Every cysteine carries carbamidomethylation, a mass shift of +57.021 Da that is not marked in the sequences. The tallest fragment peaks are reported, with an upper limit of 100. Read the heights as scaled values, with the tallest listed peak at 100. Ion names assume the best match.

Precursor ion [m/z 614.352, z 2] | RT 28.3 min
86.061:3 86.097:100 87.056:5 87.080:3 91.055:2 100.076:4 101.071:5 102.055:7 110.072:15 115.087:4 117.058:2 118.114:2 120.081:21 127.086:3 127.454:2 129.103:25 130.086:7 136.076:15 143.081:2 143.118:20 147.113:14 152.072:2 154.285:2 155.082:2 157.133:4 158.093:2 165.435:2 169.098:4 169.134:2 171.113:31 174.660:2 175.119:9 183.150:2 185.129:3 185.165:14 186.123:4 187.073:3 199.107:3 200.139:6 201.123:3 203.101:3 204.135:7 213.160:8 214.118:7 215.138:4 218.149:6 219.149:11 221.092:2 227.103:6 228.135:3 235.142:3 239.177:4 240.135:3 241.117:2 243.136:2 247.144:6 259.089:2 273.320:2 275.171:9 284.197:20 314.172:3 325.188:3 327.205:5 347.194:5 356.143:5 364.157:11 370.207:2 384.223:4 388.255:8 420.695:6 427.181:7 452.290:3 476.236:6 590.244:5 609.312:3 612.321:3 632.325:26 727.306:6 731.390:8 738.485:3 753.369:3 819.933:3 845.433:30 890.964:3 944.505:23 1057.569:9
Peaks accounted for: 86.097 is imm(L/I) | 87.056 is imm(N) | 102.055 is imm(E) | 129.103 is y1-H2O | 130.086 is y1-NH3 | 143.118 is a2 | 147.113 is y1 | 157.133 is AI-CO internal | 171.113 is b2 | 185.129 is AI internal | 185.165 is IV-CO internal | 186.123 is VN-CO internal | 200.139 is y2-H2O | 201.123 is y2-NH3 | 213.160 is IV internal | 214.118 is VN internal | 218.149 is y2 | 284.197 is b3 | 327.205 is IVN internal | 347.194 is y3 | 370.207 is VNVG internal | 476.236 is y4 | 632.325 is y6 | 731.390 is y7 | 845.433 is y8 | 944.505 is y9
Sequence: VAIVNVGVEEAK (near certain)
Modifications: none | Chemical formula: C54H94N14O18 | Calculated monoisotopic mass: 1226.6871 Da | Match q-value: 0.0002 | Organism: Anaerostipes caccae | Order not fixed by the main ion series: V1-A2, G7-V8

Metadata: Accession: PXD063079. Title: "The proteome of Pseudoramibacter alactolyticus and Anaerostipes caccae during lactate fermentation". The study's record names Anaerostipes caccae and Pseudoramibacter alactolyticus. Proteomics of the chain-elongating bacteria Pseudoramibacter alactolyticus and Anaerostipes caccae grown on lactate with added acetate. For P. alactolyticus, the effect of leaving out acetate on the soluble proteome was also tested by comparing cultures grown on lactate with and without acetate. Enzyme: trypsin. The fragmentation method was HCD, and the measurements were made on Q Exactive.